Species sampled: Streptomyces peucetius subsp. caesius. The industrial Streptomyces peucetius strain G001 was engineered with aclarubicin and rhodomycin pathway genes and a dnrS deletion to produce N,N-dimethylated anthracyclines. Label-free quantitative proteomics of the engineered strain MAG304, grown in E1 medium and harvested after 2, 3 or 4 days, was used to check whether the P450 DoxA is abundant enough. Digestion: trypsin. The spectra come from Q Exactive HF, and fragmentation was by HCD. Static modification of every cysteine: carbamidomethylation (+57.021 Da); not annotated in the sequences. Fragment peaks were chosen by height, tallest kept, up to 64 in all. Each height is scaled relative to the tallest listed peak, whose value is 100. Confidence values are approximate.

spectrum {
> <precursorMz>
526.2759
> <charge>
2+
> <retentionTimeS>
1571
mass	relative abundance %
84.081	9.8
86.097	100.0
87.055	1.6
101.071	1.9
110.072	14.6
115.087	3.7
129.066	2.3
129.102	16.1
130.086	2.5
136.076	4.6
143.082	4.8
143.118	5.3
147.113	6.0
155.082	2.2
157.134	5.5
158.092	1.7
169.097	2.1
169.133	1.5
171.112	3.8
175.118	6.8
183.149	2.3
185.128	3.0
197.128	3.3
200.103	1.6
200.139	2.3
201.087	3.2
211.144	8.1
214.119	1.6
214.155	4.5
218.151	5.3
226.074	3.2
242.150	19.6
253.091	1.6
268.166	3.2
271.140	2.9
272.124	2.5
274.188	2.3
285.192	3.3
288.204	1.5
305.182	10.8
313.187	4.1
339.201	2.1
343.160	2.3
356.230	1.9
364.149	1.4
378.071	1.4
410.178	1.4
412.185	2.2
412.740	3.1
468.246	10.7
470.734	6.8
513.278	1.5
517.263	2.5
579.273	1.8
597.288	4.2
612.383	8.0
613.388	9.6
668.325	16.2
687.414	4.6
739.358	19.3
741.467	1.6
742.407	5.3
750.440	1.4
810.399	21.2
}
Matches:
- AGIAAAEYSAK: 0.99
Chemical formula: C46H74N12O16 | Matched intensity: 73% | Bond coverage: 9 of 10 | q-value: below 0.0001 | From protein: Succinate dehydrogenase flavoprotein subunit (sdhA, A0ABY6ICP4) | Residues whose order the peaks leave open: A1-G2
Fragment ions:
84.081 → Imm-K-NH3
86.097 → Imm-L/I
101.071 → a2
115.087 → int AA-CO
129.066 → b2
129.102 → y1-H2O
130.086 → y1-NH3
136.076 → Imm-Y
143.082 → int AA
143.118 → int GI-CO
147.113 → y1
157.134 → int IA-CO
171.112 → int GI
185.128 → int IA
200.139 → y2-H2O
201.087 → int AE
214.119 → int AAA
214.155 → a3
218.151 → y2
242.150 → b3
272.124 → int AAE
285.192 → a4
305.182 → y3
313.187 → b4
343.160 → int AAAE
364.149 → int AEY
468.246 → y4
579.273 → y5-H2O
597.288 → y5
668.325 → y6
739.358 → y7
810.399 → y8